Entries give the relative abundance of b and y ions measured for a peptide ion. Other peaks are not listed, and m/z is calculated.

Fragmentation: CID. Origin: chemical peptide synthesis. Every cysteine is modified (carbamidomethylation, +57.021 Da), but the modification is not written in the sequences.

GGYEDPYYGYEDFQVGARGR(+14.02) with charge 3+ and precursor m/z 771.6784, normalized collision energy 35
[278.114,30] b3
[379.225,10] y7 2+
[407.156,40] b4
[522.183,100] b5
[574.794,80] y10 2+
[684.836,140] y12 2+
[757.443,20] y7
[766.368,10] y13 2+
[847.900,50] y14 2+
[896.426,999] y15 2+
[945.362,40] b8
[953.940,579] y16 2+
[1018.461,250] y17 2+
[1019.538,60] y9
[1099.993,10] y18 2+
[1165.447,20] b10

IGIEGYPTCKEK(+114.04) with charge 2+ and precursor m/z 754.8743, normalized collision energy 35
[261.156,40] y1
[284.197,10] b3
[390.198,20] y2
[413.239,60] b4
[438.716,20] y6 2+
[470.261,10] b5
[518.293,40] y3
[520.247,140] y7 2+
[560.279,20] b10 2+
[613.280,70] y9 2+
[633.324,210] b6
[669.822,40] y10 2+
[678.324,50] y4
[698.332,230] y11 2+
[730.377,30] b7
[779.372,30] y5
[831.425,10] b8
[876.424,999] y6
[991.455,20] b9
[1039.488,70] y7
[1096.509,200] y8
[1119.550,30] b10
[1225.552,40] y9
[1248.593,50] b11

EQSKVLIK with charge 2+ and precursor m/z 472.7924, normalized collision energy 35
[147.113,458] y1
[237.121,83] b4 2+
[258.108,375] b2
[260.197,583] y2
[286.656,83] b5 2+
[300.726,250] y5 2+
[343.198,416] b6 2+
[344.242,333] y6 2+
[345.140,291] b3
[373.281,624] y3
[399.740,749] b7 2+
[408.271,791] y7 2+
[572.304,333] b5
[600.444,166] y5
[685.388,458] b6
[687.476,375] y6
[798.472,999] b7
[815.535,749] y7

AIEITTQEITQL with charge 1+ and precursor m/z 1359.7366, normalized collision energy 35
[427.255,10] b4
[528.303,30] b5
[629.350,20] b6
[731.393,60] y6
[757.409,110] b7
[832.441,40] y7
[886.452,539] b8
[933.489,70] y8
[999.536,959] b9
[1046.573,50] y9
[1100.583,470] b10
[1175.615,60] y10
[1228.642,999] b11

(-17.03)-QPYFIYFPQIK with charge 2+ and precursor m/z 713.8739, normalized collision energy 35
[372.155,20] b3
[485.308,280] y4
[519.224,200] b4
[609.832,70] y9 2+
[632.377,809] y5
[795.440,999] y6
[908.524,140] y7
[942.440,150] b7
[1055.592,20] y8
[1280.635,80] b10

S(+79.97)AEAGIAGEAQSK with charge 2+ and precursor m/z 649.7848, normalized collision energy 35
[234.145,90] y2
[239.043,90] b2
[310.156,10] y6 2+
[345.674,50] y7 2+
[362.203,90] y3
[368.085,250] b3
[402.217,20] y8 2+
[430.727,20] y9 2+
[433.241,210] y4
[439.122,90] b4
[466.246,40] y10 2+
[496.144,100] b5
[530.767,110] y11 2+
[562.283,100] y5
[566.286,10] y12 2+
[609.228,270] b6
[619.305,749] y6
[680.265,130] b7
[690.342,999] y7
[737.287,20] b8
[803.426,150] y8
[860.447,400] y9
[866.329,90] b9
[931.484,480] y10
[937.366,60] b10
[1060.527,20] y11
[1065.425,100] b11
[1152.457,40] b12